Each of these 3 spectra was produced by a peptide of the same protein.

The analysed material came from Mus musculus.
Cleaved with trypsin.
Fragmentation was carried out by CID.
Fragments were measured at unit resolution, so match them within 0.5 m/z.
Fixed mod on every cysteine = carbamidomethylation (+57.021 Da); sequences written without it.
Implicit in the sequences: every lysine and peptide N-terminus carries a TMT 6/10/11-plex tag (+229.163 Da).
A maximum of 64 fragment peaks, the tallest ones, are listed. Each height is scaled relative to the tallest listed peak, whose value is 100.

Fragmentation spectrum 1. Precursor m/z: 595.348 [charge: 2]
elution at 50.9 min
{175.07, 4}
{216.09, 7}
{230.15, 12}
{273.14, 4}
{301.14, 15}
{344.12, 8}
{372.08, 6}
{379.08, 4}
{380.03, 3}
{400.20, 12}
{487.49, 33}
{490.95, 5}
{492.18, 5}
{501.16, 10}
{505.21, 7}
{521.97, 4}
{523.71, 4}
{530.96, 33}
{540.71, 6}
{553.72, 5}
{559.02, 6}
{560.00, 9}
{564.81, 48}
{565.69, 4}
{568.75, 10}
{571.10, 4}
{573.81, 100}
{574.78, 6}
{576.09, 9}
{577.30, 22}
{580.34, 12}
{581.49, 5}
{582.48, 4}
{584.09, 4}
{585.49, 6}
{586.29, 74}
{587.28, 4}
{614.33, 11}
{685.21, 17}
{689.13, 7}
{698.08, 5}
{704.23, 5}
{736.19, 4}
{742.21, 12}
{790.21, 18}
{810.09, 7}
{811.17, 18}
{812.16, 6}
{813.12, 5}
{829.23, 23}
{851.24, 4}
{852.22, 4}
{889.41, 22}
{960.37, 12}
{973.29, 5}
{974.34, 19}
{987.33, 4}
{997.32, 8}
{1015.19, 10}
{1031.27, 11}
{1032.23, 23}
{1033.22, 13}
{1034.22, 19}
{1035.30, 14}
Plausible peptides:
1. AVTLAGSWR, confident, 99%
Annotation: 586.29 is p-H2O²⁺; 829.23 is b7; 889.41 is y8; 790.21 is y7; 685.21 is b5; 301.14 is b1; 400.20 is b2; 742.21 is b6; 614.33 is b4; 501.16 is b3; 576.09 is y5; 997.32 is b8-H2O; 344.12 is y2-NH3; 505.21 is y4; 689.13 is y6; 372.08 is a2; 273.14 is a1; 175.07 is y1

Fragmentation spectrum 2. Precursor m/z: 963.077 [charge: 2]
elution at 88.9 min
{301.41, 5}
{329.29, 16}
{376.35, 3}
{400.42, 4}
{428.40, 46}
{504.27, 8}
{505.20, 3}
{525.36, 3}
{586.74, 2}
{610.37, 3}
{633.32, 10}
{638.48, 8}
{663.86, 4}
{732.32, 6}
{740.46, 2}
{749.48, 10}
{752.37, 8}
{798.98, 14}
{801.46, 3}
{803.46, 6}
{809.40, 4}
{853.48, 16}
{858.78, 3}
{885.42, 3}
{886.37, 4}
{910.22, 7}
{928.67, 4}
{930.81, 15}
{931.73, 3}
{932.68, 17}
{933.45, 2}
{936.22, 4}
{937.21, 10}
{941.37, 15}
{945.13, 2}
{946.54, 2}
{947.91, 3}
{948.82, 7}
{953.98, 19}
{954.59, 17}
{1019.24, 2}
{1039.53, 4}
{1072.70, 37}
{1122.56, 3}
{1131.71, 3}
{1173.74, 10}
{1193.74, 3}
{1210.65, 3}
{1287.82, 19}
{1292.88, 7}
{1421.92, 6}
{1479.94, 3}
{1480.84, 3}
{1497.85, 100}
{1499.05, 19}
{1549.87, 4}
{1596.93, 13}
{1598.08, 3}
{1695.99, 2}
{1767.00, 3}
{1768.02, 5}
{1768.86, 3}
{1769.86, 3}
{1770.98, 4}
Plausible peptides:
1. VVPINTPTAAVEQK, confident, 99%
Annotation: 1497.85 is y12; 428.40 is b2; 1072.70 is y8; 1287.82 is y10; 953.98 is p-H2O²⁺; 932.68 is b7-H2O; 329.29 is b1; 853.48 is b6; 798.98 is y13²⁺; 1596.93 is y13; 633.32 is y3; 1173.74 is y9; 749.48 is y12²⁺; 504.27 is y2; 638.48 is b4; 752.37 is b5; 1292.88 is b11; 1421.92 is b12; 732.32 is y4; 803.46 is y5; 301.41 is a1; 400.42 is a2; 1549.87 is b13; 1480.84 is y12-NH3; 610.37 is a4; 376.35 is y1; 505.20 is y2 isotope; 1193.74 is b10; 1598.08 is y13 isotope; 1479.94 is y12-H2O; 1122.56 is b9; 525.36 is b3

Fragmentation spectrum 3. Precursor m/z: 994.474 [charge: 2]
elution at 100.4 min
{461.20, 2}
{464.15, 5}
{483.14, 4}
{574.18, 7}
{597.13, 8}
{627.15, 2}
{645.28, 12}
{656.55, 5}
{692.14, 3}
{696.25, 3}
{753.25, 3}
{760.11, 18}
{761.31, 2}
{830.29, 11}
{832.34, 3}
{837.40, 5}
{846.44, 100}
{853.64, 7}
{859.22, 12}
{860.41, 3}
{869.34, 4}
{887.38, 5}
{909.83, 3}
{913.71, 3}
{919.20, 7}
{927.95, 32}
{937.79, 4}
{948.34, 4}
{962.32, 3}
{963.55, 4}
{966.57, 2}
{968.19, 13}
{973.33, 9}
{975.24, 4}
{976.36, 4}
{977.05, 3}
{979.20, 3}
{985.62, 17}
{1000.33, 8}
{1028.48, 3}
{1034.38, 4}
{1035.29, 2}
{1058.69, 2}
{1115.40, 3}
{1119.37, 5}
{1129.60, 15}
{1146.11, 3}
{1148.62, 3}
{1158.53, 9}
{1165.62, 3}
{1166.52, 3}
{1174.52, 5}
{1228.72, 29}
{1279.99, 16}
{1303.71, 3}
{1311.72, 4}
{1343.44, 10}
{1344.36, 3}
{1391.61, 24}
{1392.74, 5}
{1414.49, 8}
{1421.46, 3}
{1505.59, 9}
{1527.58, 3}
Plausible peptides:
1. CALAGQGLEVYNWYD, confident, 99%
Annotation: 1228.72 is b10; 1391.61 is b11; 760.11 is y5; 985.62 is p-H2O²⁺; 1129.60 is b9; 645.28 is b4; 859.22 is y6; 830.29 is b6; 1343.44 is y11; 1158.53 is y9; 1505.59 is b12; 597.13 is y4; 1414.49 is y12; 1000.33 is b8; 574.18 is b3; 887.38 is b7; 1392.74 is b11 isotope; 483.14 is y3; 869.34 is b7-H2O; 1527.58 is y13; 860.41 is y6 isotope; 1344.36 is y11 isotope; 627.15 is b4-H2O; 461.20 is b2

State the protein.
tRNA (34-2'-O)-methyltransferase regulator WDR6 (Wdr6, Q99ME2).

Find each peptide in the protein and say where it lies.
AVTLAGSWR (353-361), VVPINTPTAAVEQK (419-432), CALAGQGLEVYNWYD (1111-1125).

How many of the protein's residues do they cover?
Coverage = 38/1125 residues = 3%.